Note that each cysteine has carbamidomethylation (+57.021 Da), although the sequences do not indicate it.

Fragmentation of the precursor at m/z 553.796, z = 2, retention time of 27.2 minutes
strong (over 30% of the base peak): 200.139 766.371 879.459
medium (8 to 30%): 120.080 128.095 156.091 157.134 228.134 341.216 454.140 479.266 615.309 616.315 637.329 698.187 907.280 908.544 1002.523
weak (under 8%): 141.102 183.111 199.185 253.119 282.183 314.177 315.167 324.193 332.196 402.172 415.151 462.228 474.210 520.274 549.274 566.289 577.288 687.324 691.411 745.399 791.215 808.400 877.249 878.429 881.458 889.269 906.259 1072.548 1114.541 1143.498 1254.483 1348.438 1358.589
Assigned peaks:
332.196 → y3
479.266 → y4
566.289 → y5
637.329 → y6
766.371 → y7
879.459 → y8
228.134 → b2
341.216 → b3
315.167 → y3-NH3
462.228 → y4-NH3
549.274 → y5-NH3
324.193 → b3-NH3
200.139 → a2
120.080 → F immonium
ID: NILEASFNAK
Confidence in the match: 99%
Other contenders: none found
Calculated mass: 1105.5768 Da | Matched intensity: 59% | Protein: Provicilin-like (LOC101510367, A0A1S2XYZ0) | Position in protein: 300-309 | Organism: Cicer arietinum

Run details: Species of origin: Cicer arietinum. Phenol extraction with methanolic ammonium acetate precipitation, TFE-based in-solution trypsin digestion, TiO2 phosphopeptide enrichment; LC-MS/MS on TripleTOF 6600. Sample details: material: seed; extract: TiO2 phosphopeptide enrichment. The protease here was trypsin. Instrument | TripleTOF 6600.